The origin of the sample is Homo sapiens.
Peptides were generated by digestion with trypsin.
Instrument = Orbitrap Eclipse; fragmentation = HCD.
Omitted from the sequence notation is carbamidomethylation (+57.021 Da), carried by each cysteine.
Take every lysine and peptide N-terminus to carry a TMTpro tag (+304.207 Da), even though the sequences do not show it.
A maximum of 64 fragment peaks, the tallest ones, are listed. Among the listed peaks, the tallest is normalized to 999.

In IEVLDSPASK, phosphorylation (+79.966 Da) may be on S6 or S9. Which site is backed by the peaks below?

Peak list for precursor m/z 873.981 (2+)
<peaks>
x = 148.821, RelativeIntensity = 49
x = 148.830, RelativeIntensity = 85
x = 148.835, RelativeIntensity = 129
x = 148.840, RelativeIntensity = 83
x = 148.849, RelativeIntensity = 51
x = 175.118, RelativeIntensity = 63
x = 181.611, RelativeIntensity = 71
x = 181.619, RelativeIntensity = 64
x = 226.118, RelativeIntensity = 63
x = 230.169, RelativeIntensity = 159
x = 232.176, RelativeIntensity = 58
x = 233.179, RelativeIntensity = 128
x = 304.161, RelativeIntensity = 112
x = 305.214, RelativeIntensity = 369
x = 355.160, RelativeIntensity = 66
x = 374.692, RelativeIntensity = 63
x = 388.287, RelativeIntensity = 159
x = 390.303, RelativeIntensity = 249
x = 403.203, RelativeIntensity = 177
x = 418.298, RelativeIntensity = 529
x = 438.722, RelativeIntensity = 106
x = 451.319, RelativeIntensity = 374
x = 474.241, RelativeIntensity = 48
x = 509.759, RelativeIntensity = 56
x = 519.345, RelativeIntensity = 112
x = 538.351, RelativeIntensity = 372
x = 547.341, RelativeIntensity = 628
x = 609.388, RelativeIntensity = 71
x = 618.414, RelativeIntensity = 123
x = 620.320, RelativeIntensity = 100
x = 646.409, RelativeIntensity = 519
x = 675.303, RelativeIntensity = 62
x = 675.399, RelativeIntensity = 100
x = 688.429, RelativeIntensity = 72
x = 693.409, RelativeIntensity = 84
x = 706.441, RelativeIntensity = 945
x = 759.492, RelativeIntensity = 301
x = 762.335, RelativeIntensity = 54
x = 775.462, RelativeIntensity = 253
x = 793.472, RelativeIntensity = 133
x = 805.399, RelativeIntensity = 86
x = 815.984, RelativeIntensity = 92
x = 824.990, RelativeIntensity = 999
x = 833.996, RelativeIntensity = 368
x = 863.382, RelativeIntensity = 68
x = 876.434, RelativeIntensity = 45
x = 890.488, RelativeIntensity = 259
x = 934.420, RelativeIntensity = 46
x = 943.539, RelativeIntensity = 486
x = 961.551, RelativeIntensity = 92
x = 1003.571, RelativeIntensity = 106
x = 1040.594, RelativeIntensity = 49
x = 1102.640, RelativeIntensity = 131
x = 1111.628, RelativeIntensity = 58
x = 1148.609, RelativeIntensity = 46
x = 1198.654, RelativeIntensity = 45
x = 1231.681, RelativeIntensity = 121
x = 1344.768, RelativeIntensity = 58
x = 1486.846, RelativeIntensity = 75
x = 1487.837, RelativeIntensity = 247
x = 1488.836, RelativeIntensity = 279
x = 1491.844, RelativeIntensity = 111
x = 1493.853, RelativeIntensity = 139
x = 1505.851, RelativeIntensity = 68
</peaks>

Modification at S6 explains y2 at 538.351, y3 at 609.388 and y4 at 706.441; modification at S9 does not. The modified site is S6, giving IEVLDS(+79.97)PASK.

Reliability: very high, 99%
Peak labels:
m/z 305.214: intact tag
m/z 390.303: a1
m/z 418.298: b1
m/z 451.319: y1
m/z 519.345: a2
m/z 538.351: y2
m/z 547.341: b2
m/z 609.388: y3
m/z 618.414: a3
m/z 646.409: b3
m/z 688.429: y4-H2O
m/z 706.441: y4
m/z 759.492: b4
m/z 775.462: y5-H3PO4
m/z 824.990: prec-H3PO4^2
m/z 890.488: y6-H3PO4
m/z 943.539: b6-H3PO4
m/z 1003.571: y7-H3PO4
m/z 1040.594: b7-H3PO4
m/z 1102.640: y8-H3PO4
m/z 1111.628: b8-H3PO4
m/z 1198.654: b9-H3PO4
m/z 1231.681: y9-H3PO4